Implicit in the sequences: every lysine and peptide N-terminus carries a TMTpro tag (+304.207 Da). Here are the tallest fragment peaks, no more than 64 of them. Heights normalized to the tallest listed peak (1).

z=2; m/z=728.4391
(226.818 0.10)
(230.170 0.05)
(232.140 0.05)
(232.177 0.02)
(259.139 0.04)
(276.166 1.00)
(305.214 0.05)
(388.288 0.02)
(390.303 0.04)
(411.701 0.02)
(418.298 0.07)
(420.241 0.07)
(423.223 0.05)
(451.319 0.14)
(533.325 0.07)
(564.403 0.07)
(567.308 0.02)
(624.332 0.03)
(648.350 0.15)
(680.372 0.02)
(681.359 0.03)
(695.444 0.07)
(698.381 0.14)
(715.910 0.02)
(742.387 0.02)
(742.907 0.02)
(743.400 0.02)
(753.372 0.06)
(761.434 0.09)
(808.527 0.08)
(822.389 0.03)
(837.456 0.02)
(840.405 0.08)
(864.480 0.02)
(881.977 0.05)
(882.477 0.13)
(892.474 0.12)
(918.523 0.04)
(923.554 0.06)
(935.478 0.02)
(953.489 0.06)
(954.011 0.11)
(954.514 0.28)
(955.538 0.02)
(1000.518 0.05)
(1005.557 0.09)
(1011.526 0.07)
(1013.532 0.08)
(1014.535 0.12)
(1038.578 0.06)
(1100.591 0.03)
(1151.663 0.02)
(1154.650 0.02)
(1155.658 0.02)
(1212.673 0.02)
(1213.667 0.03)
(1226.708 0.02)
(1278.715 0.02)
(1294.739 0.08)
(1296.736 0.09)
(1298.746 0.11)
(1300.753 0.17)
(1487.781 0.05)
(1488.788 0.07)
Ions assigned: whole tag = 305.21, a(1) = 390.30, b(1) = 418.30, y(1) = 451.32, b(2) = 533.33, y(2) = 564.40, b(3) = 648.35, y(3) = 695.44, b(4) = 761.43, y(4) = 808.53, a(5) = 864.48, b(5) = 892.47, y(5) = 923.55, b(6) = 1005.56, y(6) = 1038.58
Call: IDDLMLK (prob. 0.99)
Calculated mass: 1454.8664 Da; Cleavages seen: 6 of 6; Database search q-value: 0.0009; Observed mass: 1454.864 Da; Order not fixed by the main ion series: none
Likely interfering peptide: DFGESLLVYRPPIDTR, charge 3, m/z 728.06; its peaks: y(2) = 276.17, b(2) = 567.31, b(3) = 624.33, y(6) = 698.38, b(4) = 753.37, b(5) = 840.41, b(6) = 953.49

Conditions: Proteolysis: trypsin. The peptides were measured on Orbitrap Fusion Lumos.